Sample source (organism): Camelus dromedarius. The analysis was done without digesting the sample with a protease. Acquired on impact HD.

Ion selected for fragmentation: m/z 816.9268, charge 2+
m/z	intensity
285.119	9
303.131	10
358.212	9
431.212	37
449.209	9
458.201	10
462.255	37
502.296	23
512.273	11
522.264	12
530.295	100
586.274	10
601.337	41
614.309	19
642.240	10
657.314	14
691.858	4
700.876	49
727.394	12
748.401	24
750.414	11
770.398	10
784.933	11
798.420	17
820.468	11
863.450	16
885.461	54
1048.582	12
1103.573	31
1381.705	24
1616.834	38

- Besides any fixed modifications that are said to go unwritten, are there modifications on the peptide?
  No, there is none to report.

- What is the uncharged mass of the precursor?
  Mass (neutral) 1631.839 Da, computed as (m/z − 1.00728) × 2.

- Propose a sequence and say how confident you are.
  SGSAKVAFSAIRSTNH
Posterior probability: 99%

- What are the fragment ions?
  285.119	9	b4-H2O
303.131	10	b4
358.212	9	?
431.212	37	b5
449.209	9	?
458.201	10	y4
462.255	37	?
502.296	23	a6
512.273	11	b6-H2O
522.264	12	?
530.295	100	b6
586.274	10	?
601.337	41	b7
614.309	19	y5
642.240	10	?
657.314	14	?
691.858	4	?
700.876	49	?
727.394	12	y6
748.401	24	b8
750.414	11	?
770.398	10	?
784.933	11	?
798.420	17	y7
820.468	11	?
863.450	16	?
885.461	54	y8
1048.582	12	?
1103.573	31	y10
1381.705	24	?
1616.834	38	?